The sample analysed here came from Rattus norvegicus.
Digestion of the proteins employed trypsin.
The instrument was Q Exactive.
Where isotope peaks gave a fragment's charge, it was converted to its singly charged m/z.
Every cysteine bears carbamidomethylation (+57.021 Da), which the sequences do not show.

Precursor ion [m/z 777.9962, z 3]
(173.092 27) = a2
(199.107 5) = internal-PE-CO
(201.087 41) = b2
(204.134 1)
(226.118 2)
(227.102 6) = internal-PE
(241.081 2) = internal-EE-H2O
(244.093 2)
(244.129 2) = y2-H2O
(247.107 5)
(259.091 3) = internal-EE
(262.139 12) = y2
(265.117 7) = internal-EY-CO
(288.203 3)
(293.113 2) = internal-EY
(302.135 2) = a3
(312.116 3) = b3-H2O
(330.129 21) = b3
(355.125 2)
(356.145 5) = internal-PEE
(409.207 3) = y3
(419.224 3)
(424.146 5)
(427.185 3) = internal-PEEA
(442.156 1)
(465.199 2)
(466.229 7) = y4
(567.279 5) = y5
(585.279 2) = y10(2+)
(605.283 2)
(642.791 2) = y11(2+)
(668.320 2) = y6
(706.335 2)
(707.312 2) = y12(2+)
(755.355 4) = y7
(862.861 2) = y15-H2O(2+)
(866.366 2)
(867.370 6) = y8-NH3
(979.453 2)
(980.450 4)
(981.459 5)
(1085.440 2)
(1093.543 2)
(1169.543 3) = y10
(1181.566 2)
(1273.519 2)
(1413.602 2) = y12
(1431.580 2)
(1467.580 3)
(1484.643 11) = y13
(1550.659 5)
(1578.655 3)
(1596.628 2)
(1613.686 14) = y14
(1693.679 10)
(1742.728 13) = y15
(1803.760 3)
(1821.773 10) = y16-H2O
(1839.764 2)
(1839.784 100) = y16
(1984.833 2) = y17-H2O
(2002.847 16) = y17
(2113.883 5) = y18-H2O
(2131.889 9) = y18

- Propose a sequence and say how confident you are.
  AEEYPEEAEDREESTTGFDK
P(correct): 0.99

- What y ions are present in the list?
  y2, y3, y4, y5, y6, y7, y10, y11, y12, y13, y14, y15, y16, y17 and y18.

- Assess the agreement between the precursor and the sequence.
  Compared with the calculated m/z (777.9960), the error amounts to +0.2 ppm.

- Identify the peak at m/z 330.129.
  The ion b3 accounts for m/z 330.129: the first 3 residues (AEE), charge 1+.

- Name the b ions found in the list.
  b2 and b3.